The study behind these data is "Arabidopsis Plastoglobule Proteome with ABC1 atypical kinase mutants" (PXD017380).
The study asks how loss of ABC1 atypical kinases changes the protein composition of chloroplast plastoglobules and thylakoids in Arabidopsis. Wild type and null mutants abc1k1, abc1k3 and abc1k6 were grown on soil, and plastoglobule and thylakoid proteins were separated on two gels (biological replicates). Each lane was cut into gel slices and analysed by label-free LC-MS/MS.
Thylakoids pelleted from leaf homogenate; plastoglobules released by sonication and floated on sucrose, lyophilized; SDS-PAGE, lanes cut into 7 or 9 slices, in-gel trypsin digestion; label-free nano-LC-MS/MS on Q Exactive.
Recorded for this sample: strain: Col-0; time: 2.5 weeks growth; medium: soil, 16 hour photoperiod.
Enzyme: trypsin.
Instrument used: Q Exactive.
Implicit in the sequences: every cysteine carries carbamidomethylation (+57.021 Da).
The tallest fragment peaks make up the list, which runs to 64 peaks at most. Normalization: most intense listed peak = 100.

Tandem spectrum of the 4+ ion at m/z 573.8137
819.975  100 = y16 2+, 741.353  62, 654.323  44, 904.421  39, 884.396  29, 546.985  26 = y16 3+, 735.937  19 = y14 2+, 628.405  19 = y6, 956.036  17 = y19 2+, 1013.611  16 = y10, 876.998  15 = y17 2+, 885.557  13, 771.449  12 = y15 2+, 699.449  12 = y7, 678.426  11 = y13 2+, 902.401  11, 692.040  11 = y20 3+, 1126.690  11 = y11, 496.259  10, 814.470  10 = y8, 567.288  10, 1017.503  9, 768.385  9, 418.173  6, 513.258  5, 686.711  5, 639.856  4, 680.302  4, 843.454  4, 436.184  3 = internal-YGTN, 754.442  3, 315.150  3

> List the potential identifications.
AFYGTNPADTKLKADAPGLITK, 99%

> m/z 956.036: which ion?
m/z 956.036 is due to y19 2+, that is, the last 19 residues (GTNPADTKLKADAPGLITK), charge 2+.

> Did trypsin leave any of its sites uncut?
2 missed, following K11 and K13.

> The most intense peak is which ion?
The peak at m/z 819.975 is the ion y16 2+, which here means the last 16 residues (PADTKLKADAPGLITK), charge 2+.